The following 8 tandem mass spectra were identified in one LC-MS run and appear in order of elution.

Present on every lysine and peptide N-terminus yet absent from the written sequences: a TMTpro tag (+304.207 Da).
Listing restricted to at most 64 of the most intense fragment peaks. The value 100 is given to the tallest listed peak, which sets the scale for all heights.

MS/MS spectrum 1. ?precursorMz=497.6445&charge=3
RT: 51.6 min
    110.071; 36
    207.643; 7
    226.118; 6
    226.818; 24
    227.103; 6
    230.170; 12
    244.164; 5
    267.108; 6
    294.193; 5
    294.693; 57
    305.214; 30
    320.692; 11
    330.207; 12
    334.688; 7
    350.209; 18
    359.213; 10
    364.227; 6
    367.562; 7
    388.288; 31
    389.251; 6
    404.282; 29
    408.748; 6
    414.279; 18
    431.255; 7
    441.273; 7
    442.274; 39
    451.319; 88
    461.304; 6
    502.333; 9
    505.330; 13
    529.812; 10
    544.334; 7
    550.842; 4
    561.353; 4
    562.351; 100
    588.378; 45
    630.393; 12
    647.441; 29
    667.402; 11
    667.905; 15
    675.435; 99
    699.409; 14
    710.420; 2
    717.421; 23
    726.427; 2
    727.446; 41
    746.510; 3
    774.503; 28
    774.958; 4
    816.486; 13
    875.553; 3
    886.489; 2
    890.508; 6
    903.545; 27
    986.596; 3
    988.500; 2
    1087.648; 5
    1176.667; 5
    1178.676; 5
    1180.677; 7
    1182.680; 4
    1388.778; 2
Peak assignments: 451.319 [y1 +K], 588.378 [y2 +H], 294.693 [y2^2], 717.421 [y3 +E], 359.213 [y3^2], 816.486 [y4 +V], 408.748 [y4^2], 986.596 [y6 +GI], 1087.648 [y7 +T], 404.282 [b1 +V], 505.330 [b2 +T], 562.351 [b3 +G], 675.435 [b4 +I], 774.503 [b5 +V], 903.545 [b6 +E], 699.409 [y3-H2O], 350.209 [y3-H2O^2], 647.441 [a4], 746.510 [a5], 875.553 [a6], 267.108 [int EH], 110.071 [immonium H], 305.214 [whole tag]
Sequence: VTGIVEHK
Estimated confidence: very high, 99%
Another precursor seems to contribute: HPEKYPQLTIR, 4+, precursor 498.30. Ions: 389.251 [y3], 502.333 [y4], 630.393 [y5], 727.446 [y6], 890.508 [y7]

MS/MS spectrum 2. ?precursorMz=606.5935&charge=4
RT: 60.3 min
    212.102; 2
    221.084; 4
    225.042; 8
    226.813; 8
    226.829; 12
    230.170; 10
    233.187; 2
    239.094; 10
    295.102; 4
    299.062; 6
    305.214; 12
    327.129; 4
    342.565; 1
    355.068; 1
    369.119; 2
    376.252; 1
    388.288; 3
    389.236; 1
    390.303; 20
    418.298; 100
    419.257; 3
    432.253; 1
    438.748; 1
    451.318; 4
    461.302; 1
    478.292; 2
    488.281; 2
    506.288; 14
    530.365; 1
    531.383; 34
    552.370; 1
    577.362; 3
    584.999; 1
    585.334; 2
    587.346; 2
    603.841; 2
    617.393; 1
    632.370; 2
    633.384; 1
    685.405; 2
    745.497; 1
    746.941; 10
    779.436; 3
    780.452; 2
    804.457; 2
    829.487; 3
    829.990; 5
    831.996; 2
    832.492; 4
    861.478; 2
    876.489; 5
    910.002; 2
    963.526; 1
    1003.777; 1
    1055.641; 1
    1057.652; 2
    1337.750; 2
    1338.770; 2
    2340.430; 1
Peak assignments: 432.253 [y4], 632.370 [y6 +VT], 779.436 [y7 +F], 876.489 [y8 +P], 438.748 [y8^2], 963.526 [y9 +S], 746.941 [y11^2 +PK], 804.457 [y12^2 +D], 861.478 [y13^2 +N], 910.002 [y14^2 +P], 419.257 [b1 +N], 506.288 [b2 +S], 488.281 [b2-H2O], 587.346 [b3-H2O], 478.292 [a2], 577.362 [a3], 305.214 [whole tag]
Sequence: NSVPNDPKSPFVTSGIR
Estimated confidence: very high, 99%

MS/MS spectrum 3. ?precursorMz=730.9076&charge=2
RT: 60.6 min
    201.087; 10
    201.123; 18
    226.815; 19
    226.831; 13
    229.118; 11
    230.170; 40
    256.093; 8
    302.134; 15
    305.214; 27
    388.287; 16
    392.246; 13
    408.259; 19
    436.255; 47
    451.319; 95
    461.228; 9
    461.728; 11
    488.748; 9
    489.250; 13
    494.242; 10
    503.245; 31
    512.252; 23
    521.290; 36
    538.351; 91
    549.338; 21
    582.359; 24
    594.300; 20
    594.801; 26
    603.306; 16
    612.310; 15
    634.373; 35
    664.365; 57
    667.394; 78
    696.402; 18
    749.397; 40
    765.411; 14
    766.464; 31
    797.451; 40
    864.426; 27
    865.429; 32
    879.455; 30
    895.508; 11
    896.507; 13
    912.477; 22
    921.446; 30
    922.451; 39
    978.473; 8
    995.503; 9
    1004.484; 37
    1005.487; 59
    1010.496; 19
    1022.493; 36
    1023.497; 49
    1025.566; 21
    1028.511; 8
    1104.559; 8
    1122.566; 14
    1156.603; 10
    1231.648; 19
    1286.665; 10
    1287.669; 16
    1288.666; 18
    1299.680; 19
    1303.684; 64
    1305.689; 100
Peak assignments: 451.319 [y1 +K], 582.359 [y2 +M], 696.402 [y3 +N], 797.451 [y4 +T], 912.477 [y5 +D], 1025.566 [y6 +L], 436.255 [b1 +M], 549.338 [b2 +L], 664.365 [b3 +D], 765.411 [b4 +T], 879.455 [b5 +N], 1010.496 [b6 +M], 408.259 [a1], 305.214 [whole tag]
Sequence: MLDTNMK
Estimated confidence: very high, 99%

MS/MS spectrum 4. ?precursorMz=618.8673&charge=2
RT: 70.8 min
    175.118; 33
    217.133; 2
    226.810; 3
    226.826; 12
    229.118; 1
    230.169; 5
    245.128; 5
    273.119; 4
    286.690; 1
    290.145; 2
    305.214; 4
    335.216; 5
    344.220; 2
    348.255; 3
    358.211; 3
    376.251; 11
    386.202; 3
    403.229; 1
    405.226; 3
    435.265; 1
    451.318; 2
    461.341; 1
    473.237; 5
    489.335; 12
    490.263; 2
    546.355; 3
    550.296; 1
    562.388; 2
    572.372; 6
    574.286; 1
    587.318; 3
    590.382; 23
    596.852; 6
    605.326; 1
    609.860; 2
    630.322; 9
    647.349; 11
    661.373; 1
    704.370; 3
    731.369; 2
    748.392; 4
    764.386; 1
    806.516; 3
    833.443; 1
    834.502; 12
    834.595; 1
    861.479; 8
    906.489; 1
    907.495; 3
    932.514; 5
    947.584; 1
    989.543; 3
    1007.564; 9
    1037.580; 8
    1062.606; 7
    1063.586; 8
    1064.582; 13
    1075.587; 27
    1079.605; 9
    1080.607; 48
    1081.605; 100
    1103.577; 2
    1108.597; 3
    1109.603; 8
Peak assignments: 175.118 [y1 +R], 290.145 [y2 +D], 403.229 [y3 +I], 550.296 [y4 +F], 647.349 [y5 +P], 748.392 [y6 +T], 861.479 [y7 +L], 376.251 [b1 +A], 489.335 [b2 +L], 590.382 [b3 +T], 834.502 [b5 +PF], 947.584 [b6 +I], 1062.606 [b7 +D], 273.119 [y2-NH3], 386.202 [y3-NH3], 630.322 [y5-NH3], 731.369 [y6-NH3], 572.372 [b3-H2O], 348.255 [a1], 461.341 [a2], 562.388 [a3], 609.860 [p-H2O^2], 358.211 [int PFI], 473.237 [int PFID], 305.214 [whole tag]
Sequence: ALTPFIDR
Estimated confidence: very high, 99%

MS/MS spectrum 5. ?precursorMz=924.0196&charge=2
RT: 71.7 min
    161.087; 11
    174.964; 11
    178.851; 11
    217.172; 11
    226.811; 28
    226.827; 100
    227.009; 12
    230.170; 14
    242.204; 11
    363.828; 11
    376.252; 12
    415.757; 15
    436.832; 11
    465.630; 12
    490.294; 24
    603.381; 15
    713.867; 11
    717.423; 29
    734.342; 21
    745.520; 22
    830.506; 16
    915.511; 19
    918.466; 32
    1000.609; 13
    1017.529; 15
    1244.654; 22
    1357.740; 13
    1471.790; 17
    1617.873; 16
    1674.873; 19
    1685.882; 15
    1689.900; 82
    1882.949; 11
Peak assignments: 734.342 [y7], 918.466 [y9 +AI], 1017.529 [y10 +V], 1244.654 [y12 +NI], 1357.740 [y13 +I], 1471.790 [y14 +N], 376.252 [b1 +A], 490.294 [b2 +N], 603.381 [b3 +I], 717.423 [b4 +N], 830.506 [b5 +I], 1000.609 [b7 +VA], 915.511 [p-NH3^2]
Sequence: ANINIVAIAQGSSER
Estimated confidence: very high, 99%

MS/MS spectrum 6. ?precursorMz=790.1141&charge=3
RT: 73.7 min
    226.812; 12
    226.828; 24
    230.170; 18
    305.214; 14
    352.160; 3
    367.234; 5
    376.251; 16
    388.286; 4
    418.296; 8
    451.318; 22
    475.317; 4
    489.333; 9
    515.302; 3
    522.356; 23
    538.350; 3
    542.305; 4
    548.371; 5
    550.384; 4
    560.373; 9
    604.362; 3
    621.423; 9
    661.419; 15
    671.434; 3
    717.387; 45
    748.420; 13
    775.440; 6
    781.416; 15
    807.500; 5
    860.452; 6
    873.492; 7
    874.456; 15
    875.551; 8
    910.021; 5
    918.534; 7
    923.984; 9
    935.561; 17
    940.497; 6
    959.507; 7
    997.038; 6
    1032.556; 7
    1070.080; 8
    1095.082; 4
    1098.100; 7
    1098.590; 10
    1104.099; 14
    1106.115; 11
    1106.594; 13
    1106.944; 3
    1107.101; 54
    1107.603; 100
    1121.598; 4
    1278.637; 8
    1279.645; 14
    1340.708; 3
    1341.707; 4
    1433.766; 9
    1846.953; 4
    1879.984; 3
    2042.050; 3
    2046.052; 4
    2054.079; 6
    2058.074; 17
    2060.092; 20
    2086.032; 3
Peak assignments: 451.318 [y1 +K], 522.356 [y2 +A], 621.423 [y3 +V], 807.500 [y4 +W], 935.561 [y5 +Q], 748.420 [y10^2], 1879.984 [y14], 940.497 [y14^2], 997.038 [y15^2 +I], 376.251 [b1 +A], 489.333 [b2 +I], 560.373 [b3 +A], 661.419 [b4 +T], 873.492 [b6 +PD], 515.302 [b7^2 +R], 1433.766 [b11], 717.387 [b11^2], 781.416 [b12^2 +Q], 874.456 [b13^2 +W], 1846.953 [b14 +V], 923.984 [b14^2], 959.507 [b15^2 +A], 918.534 [y5-NH3], 542.305 [b8-NH3^2], 305.214 [whole tag]
Sequence: AIATPDRAAFDQWVAK
Estimated confidence: very high, 99%

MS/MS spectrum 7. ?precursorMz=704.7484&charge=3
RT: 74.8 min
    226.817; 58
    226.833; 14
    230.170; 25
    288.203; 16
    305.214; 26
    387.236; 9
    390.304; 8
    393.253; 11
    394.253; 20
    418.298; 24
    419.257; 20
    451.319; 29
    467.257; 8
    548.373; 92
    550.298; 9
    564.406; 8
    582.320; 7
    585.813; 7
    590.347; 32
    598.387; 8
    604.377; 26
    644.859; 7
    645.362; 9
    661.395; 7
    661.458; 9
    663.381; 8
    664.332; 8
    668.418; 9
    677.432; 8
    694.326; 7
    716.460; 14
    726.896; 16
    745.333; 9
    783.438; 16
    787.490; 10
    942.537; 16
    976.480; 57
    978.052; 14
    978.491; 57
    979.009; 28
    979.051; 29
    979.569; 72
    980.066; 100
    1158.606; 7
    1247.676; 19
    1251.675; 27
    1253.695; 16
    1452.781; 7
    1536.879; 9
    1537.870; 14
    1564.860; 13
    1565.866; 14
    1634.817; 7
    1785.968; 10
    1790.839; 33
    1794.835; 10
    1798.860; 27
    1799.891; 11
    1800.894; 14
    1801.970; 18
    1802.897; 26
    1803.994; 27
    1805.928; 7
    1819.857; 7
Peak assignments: 451.319 [y1 +K], 548.373 [y2 +P], 661.458 [y3 +L], 668.418 [y8^2], 1537.870 [y10 +SD], 419.257 [b1 +N], 467.257 [b6^2], 644.859 [b9^2 +LEL], 1564.860 [b11 +YL], 1158.606 [b8-NH3], 305.214 [whole tag], 645.362 [b9^2 13C], 1565.866 [b11 13C]
Sequence: NGVSDRLELYLPK
Estimated confidence: very high, 99%

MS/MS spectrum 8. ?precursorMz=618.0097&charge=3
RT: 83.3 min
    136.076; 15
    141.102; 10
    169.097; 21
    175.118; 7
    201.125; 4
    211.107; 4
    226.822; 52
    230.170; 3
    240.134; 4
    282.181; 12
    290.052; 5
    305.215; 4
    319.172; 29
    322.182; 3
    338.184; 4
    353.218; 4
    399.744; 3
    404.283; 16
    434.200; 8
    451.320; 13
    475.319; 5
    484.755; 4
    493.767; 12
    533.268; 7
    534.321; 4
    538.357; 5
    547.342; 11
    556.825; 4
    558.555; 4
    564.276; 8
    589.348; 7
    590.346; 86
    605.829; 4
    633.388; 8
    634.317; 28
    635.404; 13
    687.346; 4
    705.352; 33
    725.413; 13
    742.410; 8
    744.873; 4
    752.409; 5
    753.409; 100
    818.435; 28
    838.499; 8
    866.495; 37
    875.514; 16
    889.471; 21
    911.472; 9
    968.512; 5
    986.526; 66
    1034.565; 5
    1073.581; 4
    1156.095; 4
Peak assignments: 175.118 [y1 +R], 319.172 [y3 +GS], 434.200 [y4 +D], 533.268 [y5 +V], 634.317 [y6 +T], 705.352 [y7 +A], 818.435 [y8 +L], 889.471 [y9 +A], 986.526 [y10 +P], 493.767 [y10^2], 404.283 [b1 +V], 475.319 [b2 +A], 590.346 [b3 +D], 753.409 [b4 +Y], 866.495 [b5 +I], 687.346 [y7-H2O], 968.512 [y10-H2O], 484.755 [y10-H2O^2], 725.413 [a4], 838.499 [a5], 141.102 [int PA-CO], 169.097 [int PA], 201.125 [int TV], 282.181 [int IPA], 353.218 [int PALA], 136.076 [immonium Y], 305.215 [whole tag]
Sequence: VADYIPALATVDGSR
Estimated confidence: very high, 99%

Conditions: Enzymatic digestion was performed using trypsin. What were the spectra measured on? Orbitrap Fusion Lumos.